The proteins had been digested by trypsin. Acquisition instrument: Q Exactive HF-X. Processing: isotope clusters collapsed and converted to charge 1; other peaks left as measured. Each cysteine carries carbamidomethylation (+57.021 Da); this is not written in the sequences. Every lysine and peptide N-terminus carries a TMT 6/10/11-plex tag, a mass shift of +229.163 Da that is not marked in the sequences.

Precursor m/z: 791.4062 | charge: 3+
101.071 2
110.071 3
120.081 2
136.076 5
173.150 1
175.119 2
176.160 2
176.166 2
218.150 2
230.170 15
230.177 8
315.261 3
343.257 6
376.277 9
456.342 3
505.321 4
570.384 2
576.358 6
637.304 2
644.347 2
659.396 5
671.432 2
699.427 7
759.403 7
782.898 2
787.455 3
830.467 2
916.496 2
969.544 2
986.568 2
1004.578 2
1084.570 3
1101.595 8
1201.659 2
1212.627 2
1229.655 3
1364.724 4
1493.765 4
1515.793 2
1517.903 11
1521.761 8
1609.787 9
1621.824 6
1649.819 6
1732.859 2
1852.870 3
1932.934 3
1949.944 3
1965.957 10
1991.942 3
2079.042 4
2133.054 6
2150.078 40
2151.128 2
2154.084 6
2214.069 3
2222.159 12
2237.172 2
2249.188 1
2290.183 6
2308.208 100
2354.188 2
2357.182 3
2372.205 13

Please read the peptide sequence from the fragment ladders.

Neutral mass 2371.197 Da (precursor m/z 791.4062, 3+).

y ladder as read from the C-terminus, with water plus a proton (19.018) as the base:
y1 376.277: +357.259 = K(+229.16)
y2 505.321: +129.044 = E
y3 576.358: +71.037 = A
Delta mass, final y ion to intact peptide (MH+): 1795.85 = residues not identified by this step

With a proton (1.007) as the starting point, the b ladder from the N-terminus reads:
b1 343.257: +342.250 = L/I with the terminal +229.16
b2 456.342: +113.085 = L/I
b3 570.384: +114.042 = N
b4 699.427: +129.043 = E
b5 830.467: +131.040 = M
b6 986.568: +156.101 = R
b7 1101.595: +115.027 = D
b8 1229.655: +128.060 = Q
b10 1521.761: +292.106 = a gap that fits E + Y (order open)
b11 1649.819: +128.058 = Q

From b 1649.819, y 576.358 and the neutral mass: 147.03 = M(+15.99)

Result: LLNEMRDQ{292.106}QM[Oxidation]AEK, incomplete where a mass is shown. Mass does not tell L from I, so L stands for either.

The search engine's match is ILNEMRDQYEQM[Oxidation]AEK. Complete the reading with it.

- YE: calculated 292.106, observed 292.106
Peptide mass: 2371.192 Da (calculated).

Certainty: high
Peaks accounted for:
101.071 imm(Q)
136.076 imm(Y)
230.170 intact tag
315.261 a1
343.257 b1
376.277 y1
456.342 b2
505.321 y2
570.384 b3
576.358 y3
659.396 y4-CH4SO
671.432 a4
699.427 b4
787.455 y5-CH4SO
830.467 b5
916.496 y6-CH4SO
969.544 b6-NH3
986.568 b6
1084.570 b7-NH3
1101.595 b7
1201.659 a8
1212.627 b8-NH3
1229.655 b8
1493.765 a10
1521.761 b10
1609.787 y11-CH4SO
1621.824 a11
1649.819 b11
1732.859 b12-CH4SO
1852.870 y13-CH4SO
1932.934 b14-CH4SO
1965.957 y14-CH4SO
2372.205 p